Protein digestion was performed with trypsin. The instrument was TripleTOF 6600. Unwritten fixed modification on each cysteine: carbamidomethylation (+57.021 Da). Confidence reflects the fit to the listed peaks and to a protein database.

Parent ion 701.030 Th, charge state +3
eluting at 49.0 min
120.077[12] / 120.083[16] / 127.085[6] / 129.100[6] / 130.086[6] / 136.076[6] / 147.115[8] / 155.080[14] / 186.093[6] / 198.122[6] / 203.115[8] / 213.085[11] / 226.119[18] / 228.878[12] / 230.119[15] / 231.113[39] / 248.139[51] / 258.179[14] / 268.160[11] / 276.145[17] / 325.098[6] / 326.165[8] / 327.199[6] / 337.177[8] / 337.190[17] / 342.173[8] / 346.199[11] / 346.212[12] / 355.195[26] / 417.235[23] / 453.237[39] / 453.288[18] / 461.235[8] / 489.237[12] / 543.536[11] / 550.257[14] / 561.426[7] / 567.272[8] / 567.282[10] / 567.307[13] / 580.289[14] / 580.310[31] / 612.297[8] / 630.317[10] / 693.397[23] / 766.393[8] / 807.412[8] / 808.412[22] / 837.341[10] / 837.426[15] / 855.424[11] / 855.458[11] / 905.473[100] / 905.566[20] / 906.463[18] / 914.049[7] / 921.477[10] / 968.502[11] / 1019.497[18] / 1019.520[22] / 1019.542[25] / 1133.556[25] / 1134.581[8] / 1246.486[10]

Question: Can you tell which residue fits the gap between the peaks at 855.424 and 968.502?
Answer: For a gap of 113.078, the match is leucine or isoleucine (L/I), with residue mass 113.084.

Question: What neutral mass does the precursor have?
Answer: Neutral mass = 3 × (m/z − 1.00728) = 2100.068 Da.

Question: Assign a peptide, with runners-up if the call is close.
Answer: QFPGLSPGALNNPDLYAAQK
Match confidence: almost certain, 99%

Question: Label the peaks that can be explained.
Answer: imm F 120.083; internal PG-CO 127.085; y1-H2O 129.100; y1-NH3 130.086; imm Y 136.076; y1 147.115; internal PG 155.080; internal PD 213.085; internal PGA 226.119; a2 248.139; internal PGL 268.160; b2 276.145; internal PDL 326.165; internal LNN 342.173; y3 346.212; internal PGLS 355.195; y4 417.235; y8++ 453.237; internal PDLY 489.237; y10++ 567.282; y5 580.310; b6-H2O 612.297; b6 630.317; y6 693.397; b8-H2O 766.393; y7 808.412; b9-H2O 837.426; b9 855.424; y8 905.473; y8 iso1 906.463; b10 968.502; y9 1019.520; y10 1133.556